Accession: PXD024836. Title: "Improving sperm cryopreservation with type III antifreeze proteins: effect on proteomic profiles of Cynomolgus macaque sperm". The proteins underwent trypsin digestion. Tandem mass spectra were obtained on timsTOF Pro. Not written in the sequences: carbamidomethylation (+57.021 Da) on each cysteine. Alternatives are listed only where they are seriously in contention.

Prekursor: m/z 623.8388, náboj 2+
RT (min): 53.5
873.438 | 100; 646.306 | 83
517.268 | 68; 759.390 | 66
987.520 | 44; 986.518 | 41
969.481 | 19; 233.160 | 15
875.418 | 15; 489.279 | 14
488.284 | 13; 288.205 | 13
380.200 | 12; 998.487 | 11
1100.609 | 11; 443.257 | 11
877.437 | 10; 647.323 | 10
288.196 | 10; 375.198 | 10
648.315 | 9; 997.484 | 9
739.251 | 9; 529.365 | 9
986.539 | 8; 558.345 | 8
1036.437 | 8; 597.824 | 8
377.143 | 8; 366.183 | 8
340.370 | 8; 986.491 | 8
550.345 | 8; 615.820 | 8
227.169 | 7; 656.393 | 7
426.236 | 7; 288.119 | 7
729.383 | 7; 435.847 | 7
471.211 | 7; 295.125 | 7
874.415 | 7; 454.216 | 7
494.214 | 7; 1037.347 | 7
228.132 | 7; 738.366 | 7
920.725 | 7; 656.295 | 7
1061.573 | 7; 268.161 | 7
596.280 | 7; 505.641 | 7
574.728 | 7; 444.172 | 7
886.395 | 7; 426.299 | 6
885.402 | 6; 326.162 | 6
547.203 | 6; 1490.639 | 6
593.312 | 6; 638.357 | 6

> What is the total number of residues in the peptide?
Peptide length = 11 residues.

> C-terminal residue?
Arginine (R).

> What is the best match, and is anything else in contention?
FLINLEGGDIR (confident)

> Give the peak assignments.
873.438,y8
646.306,y6
517.268,y5
759.390,y7
987.520,y9 13C
986.518,y9
969.481,y9-17
233.160,a2
488.284,b4
288.205,y2
380.200,y7^2+
228.132,internal-IN

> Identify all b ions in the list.
b4.

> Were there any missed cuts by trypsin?
Missed sites: 0.